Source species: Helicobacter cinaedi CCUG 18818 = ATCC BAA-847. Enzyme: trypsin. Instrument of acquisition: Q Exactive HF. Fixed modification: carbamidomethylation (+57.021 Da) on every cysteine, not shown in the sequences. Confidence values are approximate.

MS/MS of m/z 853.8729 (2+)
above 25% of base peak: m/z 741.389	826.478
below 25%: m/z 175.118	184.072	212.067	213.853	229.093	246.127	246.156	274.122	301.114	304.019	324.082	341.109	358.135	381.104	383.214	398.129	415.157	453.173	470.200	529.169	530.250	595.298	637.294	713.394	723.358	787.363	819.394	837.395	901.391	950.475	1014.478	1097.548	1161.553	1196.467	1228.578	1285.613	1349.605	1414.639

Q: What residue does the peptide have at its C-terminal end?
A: R, arginine.

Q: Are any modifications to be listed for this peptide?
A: Yes - oxidation on M11.

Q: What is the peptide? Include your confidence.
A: NNEGMFINQEM(+15.99)HAR
Posterior probability: 99%

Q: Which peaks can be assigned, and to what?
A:
  837.40 y7-CH4SO
  901.39 y7
  1097.55 y9-CH4SO
  229.09 b2
  1285.61 y11-CH4SO
  950.48 y8-CH4SO
  1161.55 y9
  415.16 b4
  398.13 b4-NH3
  1014.48 y8
  212.07 b2-NH3
  723.36 y6-CH4SO
  383.21 y3
  175.12 y1
  1349.61 y11
  341.11 b3-NH3
  246.16 y2
  358.14 b3
  529.17 b5-NH3
  301.11 internal NEG
  530.25 y4
  595.30 y5-CH4SO

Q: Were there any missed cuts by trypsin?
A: None present.